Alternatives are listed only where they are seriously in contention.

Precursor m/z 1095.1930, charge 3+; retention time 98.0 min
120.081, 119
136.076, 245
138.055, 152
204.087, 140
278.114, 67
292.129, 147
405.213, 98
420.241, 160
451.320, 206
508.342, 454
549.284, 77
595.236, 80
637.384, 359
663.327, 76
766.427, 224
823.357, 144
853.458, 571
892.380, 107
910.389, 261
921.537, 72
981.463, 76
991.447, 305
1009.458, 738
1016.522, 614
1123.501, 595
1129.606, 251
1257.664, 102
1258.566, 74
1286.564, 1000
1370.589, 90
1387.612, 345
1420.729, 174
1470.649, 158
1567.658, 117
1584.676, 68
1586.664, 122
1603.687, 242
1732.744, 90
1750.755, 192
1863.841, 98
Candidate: [TMTpro]-N[Deamidated]ENC[Carbamidomethyl]SVNYTTDFIYQLYSEEGK[TMTpro] (0.99)
Modified residues: a TMTpro tag on the N-terminus, deamidation on N1, carbamidomethylation on C4 and a TMTpro tag on K22 | Formula: C132[13C]14H217N29[15N]4O50S | Calculated monoisotopic mass: 3282.5524 Da | Explained intensity: 93% | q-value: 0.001 | Protein match: ATP-dependent 6-phosphofructokinase, platelet type (Pfkp, P47860)
Peak annotations:
| m/z | ion |
|---|---|
| 120.081 | imm(F) |
| 136.076 | imm(Y) |
| 278.114 | NY internal |
| 292.129 | YQ internal |
| 405.213 | IYQ internal |
| 420.241 | b1 |
| 451.320 | y1 |
| 508.342 | y2 |
| 549.284 | b2 |
| 637.384 | y3 |
| 663.327 | b3 |
| 766.427 | y4 |
| 823.357 | b4 |
| 853.458 | y5 |
| 892.380 | b5-H2O |
| 910.389 | b5 |
| 981.463 | a6 |
| 991.447 | b6-H2O |
| 1009.458 | b6 |
| 1016.522 | y6 |
| 1123.501 | b7 |
| 1129.606 | y7 |
| 1257.664 | y8 |
| 1258.566 | a8 |
| 1286.564 | b8 |
| 1370.589 | b9-NH3 |
| 1387.612 | b9 |
| 1420.729 | y9 |
| 1470.649 | b10-H2O |
| 1586.664 | b11-NH3 |
| 1603.687 | b11 |
| 1732.744 | b12-H2O |
| 1750.755 | b12 |
| 1863.841 | b13 |

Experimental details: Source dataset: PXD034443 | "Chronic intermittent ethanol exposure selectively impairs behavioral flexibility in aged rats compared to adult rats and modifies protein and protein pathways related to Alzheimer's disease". The sample originates from Rattus norvegicus. Recorded for this sample: material: hippocampus; time: young adult (8 weeks old at start); tmt mix: ethanol gavage and water gavage rats; fraction: 20. Proteolytic enzyme: trypsin. Instrument | Q Exactive HF.